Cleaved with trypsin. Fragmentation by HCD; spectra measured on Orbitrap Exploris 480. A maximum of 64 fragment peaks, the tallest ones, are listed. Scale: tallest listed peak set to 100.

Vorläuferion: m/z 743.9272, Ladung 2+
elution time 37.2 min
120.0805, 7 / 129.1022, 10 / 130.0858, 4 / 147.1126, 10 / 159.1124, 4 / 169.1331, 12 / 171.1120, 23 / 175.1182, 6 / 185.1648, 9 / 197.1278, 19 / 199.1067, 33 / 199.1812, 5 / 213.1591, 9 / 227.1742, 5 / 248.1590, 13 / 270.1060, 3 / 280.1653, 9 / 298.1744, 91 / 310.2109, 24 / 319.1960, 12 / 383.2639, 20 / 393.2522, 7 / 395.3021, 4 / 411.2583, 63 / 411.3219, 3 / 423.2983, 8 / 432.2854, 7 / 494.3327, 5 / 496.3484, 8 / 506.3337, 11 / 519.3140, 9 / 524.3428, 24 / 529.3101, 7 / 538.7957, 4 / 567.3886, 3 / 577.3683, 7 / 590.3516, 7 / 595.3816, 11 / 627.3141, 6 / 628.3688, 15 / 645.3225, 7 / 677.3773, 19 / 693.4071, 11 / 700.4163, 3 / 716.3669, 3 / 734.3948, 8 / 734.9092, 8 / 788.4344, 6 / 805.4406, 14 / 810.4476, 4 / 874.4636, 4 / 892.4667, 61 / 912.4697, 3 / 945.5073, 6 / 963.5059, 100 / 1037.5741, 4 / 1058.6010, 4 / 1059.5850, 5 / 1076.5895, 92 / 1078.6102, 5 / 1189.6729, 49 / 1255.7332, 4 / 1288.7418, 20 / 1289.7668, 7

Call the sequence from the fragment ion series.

With m/z 743.9272 and charge 2+, the precursor has a neutral mass of 1485.840 Da.

Series: y; read from: C-terminus; start: water plus a proton (19.018):
y1 147.1126: +128.0948 = K
y2 248.1590: +101.0464 = T
y3 319.1960: +71.0370 = A
y4 432.2854: +113.0894 = L/I
y5 519.3140: +87.0286 = S
y6 590.3516: +71.0376 = A
y7 677.3773: +87.0257 = S
y8 805.4406: +128.0633 = Q
y9 892.4667: +87.0261 = S
y10 963.5059: +71.0392 = A
y11 1076.5895: +113.0836 = L/I
y12 1189.6729: +113.0834 = L/I
y13 1288.7418: +99.0689 = V
Whole peptide (MH+) minus the last y ion: 198.11 = maybe P + T; order not shown

b ladder, starting at 1.007 for a proton, read from the N-terminus:
b2 199.1067: +198.0994 = maybe P + T; order not shown
b3 298.1744: +99.0677 = V
b4 411.2583: +113.0839 = L/I
b5 524.3428: +113.0845 = L/I
b6 595.3816: +71.0388 = A

Partial sequence: (198.0994 Da)VLLASQSASLATK. L = Leu or Ile.

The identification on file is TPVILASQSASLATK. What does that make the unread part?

198.0994: TP, 198.100 by calculation
Peptide mass: 1485.840 Da (calculated).

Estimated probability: 99%
Peak identities:
mz,ion
129.1022,y1-H2O+
130.0858,y1-NH3+
147.1126,y1+
169.1331,internal-PV-CO
171.1120,a2+
185.1648,internal-VI-CO
197.1278,internal-PV
199.1067,b2+
199.1812,internal-IL-CO
213.1591,internal-VI
227.1742,internal-IL
248.1590,y2+
280.1653,b3-H2O+
298.1744,b3+
310.2109,internal-PVI
319.1960,y3+
383.2639,a4+
393.2522,b4-H2O+
411.2583,b4+
432.2854,y4+
494.3327,internal-PVILA
496.3484,a5+
506.3337,b5-H2O+
519.3140,y5+
524.3428,b5+
538.7957,y11++
577.3683,b6-H2O+
590.3516,y6+
595.3816,b6+
677.3773,y7+
693.4071,y14++
734.9092,prec-H2O++
805.4406,y8+
874.4636,y9-H2O+
892.4667,y9+
945.5073,y10-H2O+
963.5059,y10+
1076.5895,y11+
1189.6729,y12+
1288.7418,y13+